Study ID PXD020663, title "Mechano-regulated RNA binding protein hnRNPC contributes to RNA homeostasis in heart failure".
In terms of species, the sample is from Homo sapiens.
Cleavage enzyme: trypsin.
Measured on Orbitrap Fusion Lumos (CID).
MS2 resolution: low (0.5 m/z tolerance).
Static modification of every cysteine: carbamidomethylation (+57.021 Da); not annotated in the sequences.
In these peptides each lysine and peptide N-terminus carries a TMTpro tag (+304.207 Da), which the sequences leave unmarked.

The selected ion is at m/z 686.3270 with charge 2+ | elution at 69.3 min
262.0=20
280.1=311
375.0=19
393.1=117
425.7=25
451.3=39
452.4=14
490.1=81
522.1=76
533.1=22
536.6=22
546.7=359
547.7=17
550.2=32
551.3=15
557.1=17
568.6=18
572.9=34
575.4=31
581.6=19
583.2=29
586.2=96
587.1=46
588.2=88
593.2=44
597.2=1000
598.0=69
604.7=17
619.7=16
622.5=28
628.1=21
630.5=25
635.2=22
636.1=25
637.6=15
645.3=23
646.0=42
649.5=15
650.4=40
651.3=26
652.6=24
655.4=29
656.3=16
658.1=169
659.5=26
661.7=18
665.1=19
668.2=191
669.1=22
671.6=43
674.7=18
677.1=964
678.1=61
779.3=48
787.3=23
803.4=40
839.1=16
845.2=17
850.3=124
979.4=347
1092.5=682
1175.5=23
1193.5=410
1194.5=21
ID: VEDMAELTC (99%)
Modified residues: only the fixed ones; Chemical formula: C50[13C]7H95N11[15N]2O21S2; Precursor mass error: +0.9 ppm; Matched intensity: 50%; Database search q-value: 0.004; Precursor neutral mass: 1370.639 Da; Cleavage: one end was not made by the enzyme; Stretches of unproven order: V1-M4
What each peak is: 280.1 y2 | 393.1 y3 | 522.1 y4 | 593.2 y5 | 779.3 b4 | 850.3 b5 | 979.4 b6 | 1092.5 b7 | 1193.5 b8 | 1175.5 b8-H2O | 677.1 parent-H2O^2+ | 1194.5 b8 M+1